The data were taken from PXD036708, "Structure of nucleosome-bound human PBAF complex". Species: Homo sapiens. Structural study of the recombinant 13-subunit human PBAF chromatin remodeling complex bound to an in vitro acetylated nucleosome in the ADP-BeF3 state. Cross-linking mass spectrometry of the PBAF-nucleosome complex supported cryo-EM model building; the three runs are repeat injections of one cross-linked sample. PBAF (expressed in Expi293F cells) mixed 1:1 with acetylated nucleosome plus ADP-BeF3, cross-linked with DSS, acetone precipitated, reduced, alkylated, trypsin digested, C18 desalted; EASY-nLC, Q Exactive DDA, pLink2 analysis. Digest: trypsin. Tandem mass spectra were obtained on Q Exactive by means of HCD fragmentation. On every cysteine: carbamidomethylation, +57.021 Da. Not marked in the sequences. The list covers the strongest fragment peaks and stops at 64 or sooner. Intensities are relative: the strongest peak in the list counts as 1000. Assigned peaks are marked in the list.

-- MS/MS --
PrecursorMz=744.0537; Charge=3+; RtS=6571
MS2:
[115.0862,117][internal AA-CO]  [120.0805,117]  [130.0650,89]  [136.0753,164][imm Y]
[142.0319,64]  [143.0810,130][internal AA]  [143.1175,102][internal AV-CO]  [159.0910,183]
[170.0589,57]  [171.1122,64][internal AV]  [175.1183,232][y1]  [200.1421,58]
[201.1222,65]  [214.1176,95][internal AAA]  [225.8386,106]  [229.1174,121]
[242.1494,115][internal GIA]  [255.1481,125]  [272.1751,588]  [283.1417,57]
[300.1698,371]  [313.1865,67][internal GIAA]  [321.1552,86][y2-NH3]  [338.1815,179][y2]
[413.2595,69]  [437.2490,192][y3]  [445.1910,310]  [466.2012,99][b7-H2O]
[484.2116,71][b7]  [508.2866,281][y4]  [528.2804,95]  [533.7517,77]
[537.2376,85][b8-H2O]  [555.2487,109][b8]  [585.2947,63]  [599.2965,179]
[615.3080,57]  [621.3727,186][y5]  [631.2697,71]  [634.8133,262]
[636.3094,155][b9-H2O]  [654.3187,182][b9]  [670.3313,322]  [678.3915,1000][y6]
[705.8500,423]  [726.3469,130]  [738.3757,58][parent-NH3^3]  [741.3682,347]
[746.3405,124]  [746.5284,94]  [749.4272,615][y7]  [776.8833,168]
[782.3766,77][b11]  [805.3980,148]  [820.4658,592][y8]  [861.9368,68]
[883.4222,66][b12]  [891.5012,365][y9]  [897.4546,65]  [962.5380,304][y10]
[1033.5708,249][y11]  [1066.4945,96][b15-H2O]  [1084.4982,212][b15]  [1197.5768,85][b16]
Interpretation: GGGGPGTAVGATGSGIAAAAAGLAVYR
Probability: 0.99
Modifications: none
Molecular formula: C95H156N30O32
Mass error: -4.9 ppm
Intensity explained: 56%
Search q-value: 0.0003
Protein: SWI/SNF complex subunit SMARCC1 (SMARCC1, Q92922)
Residues: 6-32
Precursor neutral mass: 2229.139 Da
Termini: one end was not made by the enzyme
Order not shown by the fragments: G1-T7, G10-A11, G13-G15